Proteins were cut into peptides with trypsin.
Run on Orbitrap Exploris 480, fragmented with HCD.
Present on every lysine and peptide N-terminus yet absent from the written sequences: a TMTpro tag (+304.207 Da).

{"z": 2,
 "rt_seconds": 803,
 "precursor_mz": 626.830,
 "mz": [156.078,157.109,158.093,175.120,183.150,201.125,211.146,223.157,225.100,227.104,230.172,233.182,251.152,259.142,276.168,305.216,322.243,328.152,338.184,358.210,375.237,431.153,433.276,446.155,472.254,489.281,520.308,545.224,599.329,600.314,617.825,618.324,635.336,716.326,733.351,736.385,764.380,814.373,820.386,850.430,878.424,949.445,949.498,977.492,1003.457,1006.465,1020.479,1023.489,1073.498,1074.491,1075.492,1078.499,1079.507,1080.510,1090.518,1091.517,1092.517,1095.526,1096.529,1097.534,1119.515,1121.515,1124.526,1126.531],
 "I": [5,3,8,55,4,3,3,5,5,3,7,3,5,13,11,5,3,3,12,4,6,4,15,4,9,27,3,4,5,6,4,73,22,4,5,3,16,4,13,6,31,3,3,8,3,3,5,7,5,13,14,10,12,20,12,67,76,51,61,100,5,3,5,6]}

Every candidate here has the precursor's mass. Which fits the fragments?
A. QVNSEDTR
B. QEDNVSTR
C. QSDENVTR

Answer: C, QSDENVTR.

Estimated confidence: almost certain, 99%
Annotated peaks: [(618.324, "y5"), (175.120, "y1"), (878.424, "b5"), (489.281, "y4"), (635.336, "b3"), (764.380, "b4"), (433.276, "b1"), (820.386, "y7"), (259.142, "y2-NH3"), (276.168, "y2"), (472.254, "y4-NH3"), (158.093, "y1-NH3"), (977.492, "b6"), (375.237, "y3"), (600.314, "y5-H2O"), (850.430, "a5"), (733.351, "y6"), (305.216, "whole tag"), (716.326, "y6-NH3"), (617.825, "precursor-H2O²⁺"), (358.210, "y3-NH3"), (446.155, "SDEN internal"), (520.308, "b2"), (157.109, "y1-H2O"), (949.498, "a6"), (736.385, "a4")]